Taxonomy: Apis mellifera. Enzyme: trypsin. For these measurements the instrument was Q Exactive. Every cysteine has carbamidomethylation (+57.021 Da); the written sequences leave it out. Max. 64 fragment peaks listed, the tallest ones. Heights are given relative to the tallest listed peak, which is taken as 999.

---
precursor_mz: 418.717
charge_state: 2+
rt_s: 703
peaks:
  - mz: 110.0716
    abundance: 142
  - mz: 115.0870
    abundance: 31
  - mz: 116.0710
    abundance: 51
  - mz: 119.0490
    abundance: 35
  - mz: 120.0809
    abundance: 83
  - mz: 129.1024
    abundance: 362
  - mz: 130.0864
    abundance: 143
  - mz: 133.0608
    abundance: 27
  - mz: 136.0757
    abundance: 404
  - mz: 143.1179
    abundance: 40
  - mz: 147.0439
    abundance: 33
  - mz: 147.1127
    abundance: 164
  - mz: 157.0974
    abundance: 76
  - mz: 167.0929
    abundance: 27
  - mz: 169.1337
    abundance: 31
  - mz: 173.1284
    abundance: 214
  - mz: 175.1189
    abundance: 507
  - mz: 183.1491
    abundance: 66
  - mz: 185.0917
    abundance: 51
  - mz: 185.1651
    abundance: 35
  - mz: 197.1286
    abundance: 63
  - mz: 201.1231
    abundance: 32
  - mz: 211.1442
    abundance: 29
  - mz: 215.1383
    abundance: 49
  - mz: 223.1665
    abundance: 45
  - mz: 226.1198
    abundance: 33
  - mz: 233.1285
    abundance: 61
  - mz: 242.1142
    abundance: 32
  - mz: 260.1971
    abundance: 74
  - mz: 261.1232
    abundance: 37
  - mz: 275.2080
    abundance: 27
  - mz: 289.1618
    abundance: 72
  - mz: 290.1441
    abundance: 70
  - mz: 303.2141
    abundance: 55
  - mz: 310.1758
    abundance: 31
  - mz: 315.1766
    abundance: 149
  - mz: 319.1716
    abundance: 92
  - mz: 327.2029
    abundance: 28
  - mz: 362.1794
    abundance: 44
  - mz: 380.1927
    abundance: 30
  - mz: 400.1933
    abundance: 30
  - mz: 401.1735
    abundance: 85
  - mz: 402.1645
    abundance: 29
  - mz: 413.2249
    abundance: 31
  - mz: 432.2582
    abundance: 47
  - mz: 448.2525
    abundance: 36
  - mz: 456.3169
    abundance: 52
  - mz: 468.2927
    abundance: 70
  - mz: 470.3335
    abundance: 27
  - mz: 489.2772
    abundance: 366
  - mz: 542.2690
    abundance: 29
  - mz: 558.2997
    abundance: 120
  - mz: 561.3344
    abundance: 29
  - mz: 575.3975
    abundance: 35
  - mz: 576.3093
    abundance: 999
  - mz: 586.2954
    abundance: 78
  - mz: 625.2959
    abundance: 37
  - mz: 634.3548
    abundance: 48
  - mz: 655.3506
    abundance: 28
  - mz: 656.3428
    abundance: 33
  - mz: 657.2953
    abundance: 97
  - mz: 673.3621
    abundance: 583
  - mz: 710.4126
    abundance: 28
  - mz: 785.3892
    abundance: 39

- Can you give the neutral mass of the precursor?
  The neutral mass is 835.419 Da, from (m/z − 1.00728) × 2.

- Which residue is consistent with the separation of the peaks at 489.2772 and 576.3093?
  Measured gap 87.0321 versus residue mass 87.0320: a match to serine (S).

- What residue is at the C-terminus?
  R = arginine.

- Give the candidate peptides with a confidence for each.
  YPSGIGSR
Confidence: near certain

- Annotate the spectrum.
  136.0757: immonium Y; 157.0974: PS-CO internal; 175.1189: y1+; 185.0917: PS internal; 233.1285: a2+; 242.1142: PSG internal; 261.1232: b2+; 319.1716: y3+; 432.2582: y4+; 489.2772: y5+; 558.2997: y6-H2O+; 576.3093: y6+; 655.3506: y7-H2O+; 673.3621: y7+

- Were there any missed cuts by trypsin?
  No.